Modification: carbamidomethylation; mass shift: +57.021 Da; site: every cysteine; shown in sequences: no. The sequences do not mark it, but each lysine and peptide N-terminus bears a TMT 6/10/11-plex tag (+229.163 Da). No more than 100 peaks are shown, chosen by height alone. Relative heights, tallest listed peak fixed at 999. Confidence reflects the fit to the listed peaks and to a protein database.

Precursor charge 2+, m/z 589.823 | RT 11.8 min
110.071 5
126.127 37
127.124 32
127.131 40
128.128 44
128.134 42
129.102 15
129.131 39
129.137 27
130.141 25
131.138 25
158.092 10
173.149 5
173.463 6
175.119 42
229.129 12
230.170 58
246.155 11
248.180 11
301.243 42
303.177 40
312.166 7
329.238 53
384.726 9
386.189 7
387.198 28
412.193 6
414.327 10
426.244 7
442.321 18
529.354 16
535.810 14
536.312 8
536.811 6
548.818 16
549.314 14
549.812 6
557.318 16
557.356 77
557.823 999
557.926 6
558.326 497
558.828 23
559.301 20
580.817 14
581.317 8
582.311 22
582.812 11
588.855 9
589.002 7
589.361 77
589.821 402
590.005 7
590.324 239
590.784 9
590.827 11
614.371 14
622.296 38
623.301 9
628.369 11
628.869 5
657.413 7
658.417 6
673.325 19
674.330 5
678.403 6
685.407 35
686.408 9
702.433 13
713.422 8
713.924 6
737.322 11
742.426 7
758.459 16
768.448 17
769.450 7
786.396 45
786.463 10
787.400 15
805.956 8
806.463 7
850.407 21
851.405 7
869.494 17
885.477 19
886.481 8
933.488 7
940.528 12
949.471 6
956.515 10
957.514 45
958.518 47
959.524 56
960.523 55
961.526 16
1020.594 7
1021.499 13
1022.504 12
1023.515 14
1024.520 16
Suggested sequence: VIDGATM(+15.99)AR
Match probability: 99%
Lower-ranked matches: none in contention
Calculated monoisotopic mass: 1177.6328 Da
Backbone bonds with an ion: 7 of 8
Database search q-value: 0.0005
Observed mass: 1177.631 Da
Order not fixed by the main ion series: T6-M7
Ions assigned: 175.119 y1; 246.155 y2; 622.296 y6; 737.322 y7; 850.407 y8; 329.238 b1; 442.321 b2; 614.371 b4; 685.407 b5; 933.488 b7; 158.092 y1-NH3; 229.129 y2-NH3; 673.325 y7-CH4SO; 768.448 b6-H2O; 869.494 b7-CH4SO; 940.528 b8-CH4SO; 301.243 a1; 414.327 a2; 529.354 a3; 657.413 a5; 557.823 parent-CH4SO²⁺; 580.817 parent-H2O²⁺; 589.821 parent²⁺; 230.170 intact tag; 126.127 tag reporter; 127.124 tag reporter; 127.131 tag reporter; 128.128 tag reporter; 128.134 tag reporter; 129.131 tag reporter; 129.137 tag reporter; 130.141 tag reporter; 131.138 tag reporter; 558.326 parent-CH4SO²⁺ isotope; 558.828 parent-CH4SO²⁺ 2nd isotope; 581.317 parent-H2O²⁺ isotope; 590.324 parent²⁺ isotope; 590.827 parent²⁺ 2nd isotope; 623.301 y6 isotope; 674.330 y7-CH4SO isotope; 686.408 b5 isotope; 769.450 b6-H2O isotope; 851.405 y8 isotope

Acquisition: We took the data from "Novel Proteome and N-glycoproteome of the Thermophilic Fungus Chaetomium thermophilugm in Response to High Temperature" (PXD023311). Species of origin: Thermochaetoides thermophila. Sample details: strain: CGMCC 3.17990; material: mycelium; medium: CCM medium; time: 3 days growth; temperature: 30, 50 and 55 °C mixed in one TMT set; fraction: 5. The enzyme used for digestion was trypsin. The instrument in this experiment was Q Exactive Plus; ions were fragmented by HCD.